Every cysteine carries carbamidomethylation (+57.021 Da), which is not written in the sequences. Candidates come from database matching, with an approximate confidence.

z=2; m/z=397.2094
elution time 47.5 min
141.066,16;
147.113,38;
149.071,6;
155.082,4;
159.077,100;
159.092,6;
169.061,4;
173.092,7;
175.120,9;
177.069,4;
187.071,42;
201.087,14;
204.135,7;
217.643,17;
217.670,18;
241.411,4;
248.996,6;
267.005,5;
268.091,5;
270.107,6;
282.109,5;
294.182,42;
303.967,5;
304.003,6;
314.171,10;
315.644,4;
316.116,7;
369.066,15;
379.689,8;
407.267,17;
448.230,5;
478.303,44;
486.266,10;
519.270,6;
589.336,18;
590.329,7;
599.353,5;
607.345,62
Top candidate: DAEALFK
Probability: 0.99
Chemical formula: C36H56N8O12
Error: +3.1 ppm
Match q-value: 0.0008
From protein: Caspase-3 (CASP7, A0AAA9S706)
Location: 121-127
Protein's organism: Bos taurus
Order taken from the database: D1-A2
Annotated peaks:
- 147.113: y1
- 294.182: y2
- 407.267: y3
- 478.303: y4
- 607.345: y5
- 187.071: b2
- 316.116: b3
- 589.336: y5-H2O
- 169.061: b2-H2O
- 159.077: a2
- 173.092: internal AE-CO
- 201.087: internal AE
- 314.171: internal EAL

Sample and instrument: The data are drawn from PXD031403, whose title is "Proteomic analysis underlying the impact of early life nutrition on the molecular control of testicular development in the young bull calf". Taxon: Bos taurus. The protease used was trypsin. The peptide ions were fragmented by HCD; the mass spectrometer was Q Exactive.